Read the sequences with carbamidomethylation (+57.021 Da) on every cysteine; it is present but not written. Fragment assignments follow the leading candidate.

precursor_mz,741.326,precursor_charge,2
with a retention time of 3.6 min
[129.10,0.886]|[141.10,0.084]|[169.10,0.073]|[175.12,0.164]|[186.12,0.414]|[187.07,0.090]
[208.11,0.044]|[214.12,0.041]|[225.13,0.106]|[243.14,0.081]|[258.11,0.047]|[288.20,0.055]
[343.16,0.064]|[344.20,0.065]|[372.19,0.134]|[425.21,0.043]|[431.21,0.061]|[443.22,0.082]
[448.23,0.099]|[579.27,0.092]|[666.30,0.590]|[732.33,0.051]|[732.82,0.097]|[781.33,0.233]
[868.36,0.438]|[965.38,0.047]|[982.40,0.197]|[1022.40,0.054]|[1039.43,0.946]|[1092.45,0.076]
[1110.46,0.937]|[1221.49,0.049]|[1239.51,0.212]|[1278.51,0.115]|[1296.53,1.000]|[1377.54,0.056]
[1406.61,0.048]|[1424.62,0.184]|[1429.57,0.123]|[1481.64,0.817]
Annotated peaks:
- y12, 1296.53
- y9, 1039.43
- y10, 1110.46
- precursor, 1481.64
- y5, 666.30
- y7, 868.36
- b2, 186.12
- y6, 781.33
- y11, 1239.51
- y8, 982.40
- y13, 1424.62
- y1, 175.12
- b4, 372.19
- y12-H2O, 1278.51
- b3-H2O, 225.13
- y3, 448.23
- y4, 579.27
- internal GE, 187.07
- b5, 443.22
- b3, 243.14
- y10-H2O, 1092.45
- b2-NH3, 169.10
- y3-NH3, 431.21
- y2, 288.20
- y9-NH3, 1022.40
- precursor-H2O 2+, 732.33
- y11-H2O, 1221.49
- y13-H2O, 1406.61
- y8-NH3, 965.38
- internal GEA, 258.11
- b5-H2O, 425.21
Top hit: GKGEAGNSDSMCLR
Est. probability: 0.99
Calculated mass: 1480.6399 Da | Cleavages seen: 13 of 13 | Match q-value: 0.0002

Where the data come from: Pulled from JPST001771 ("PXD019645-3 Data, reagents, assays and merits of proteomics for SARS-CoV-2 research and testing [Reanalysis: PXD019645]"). Digest: trypsin. Mass spectrometer used: Orbitrap Fusion Lumos.